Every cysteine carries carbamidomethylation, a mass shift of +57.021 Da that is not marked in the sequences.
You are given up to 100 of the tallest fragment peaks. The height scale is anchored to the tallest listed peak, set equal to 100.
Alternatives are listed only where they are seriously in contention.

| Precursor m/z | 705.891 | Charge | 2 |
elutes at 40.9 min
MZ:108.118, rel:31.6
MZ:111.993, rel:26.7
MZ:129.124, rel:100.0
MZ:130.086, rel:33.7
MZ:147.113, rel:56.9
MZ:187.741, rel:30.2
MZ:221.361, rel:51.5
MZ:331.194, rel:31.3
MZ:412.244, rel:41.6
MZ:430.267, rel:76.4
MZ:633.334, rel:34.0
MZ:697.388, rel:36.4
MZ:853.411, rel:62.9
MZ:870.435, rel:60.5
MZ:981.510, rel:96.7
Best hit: KREFYEKPSVK, probability 0.90
Molecular formula: C65H103N17O18 | Matched intensity: 52% | Bond coverage: 3 of 10 | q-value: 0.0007 | Source protein: Small ribosomal subunit protein bS21 (rpsU, Q04JT6) | Observed mass: 1409.767 Da | Order taken from the database: K1-E6, P8-V10
Matched peaks: 130.086 y1-NH3 | 147.113 y1 | 430.267 y4 | 633.334 y10-NH3++ | 697.388 p-NH3++ | 853.411 b6 | 981.510 b7

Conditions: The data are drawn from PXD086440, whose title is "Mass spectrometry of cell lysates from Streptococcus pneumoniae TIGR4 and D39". Species in the dataset: Streptococcus pneumoniae TIGR4 and Streptococcus pneumoniae D39. Experimental condition: strain: TIGR4; genotype: wild type; material: cell lysate; extract: size-exclusion fractions 4-5, >10 kDa, SDS-PAGE band. Digestion enzyme: trypsin. Instrument = Q Exactive HF.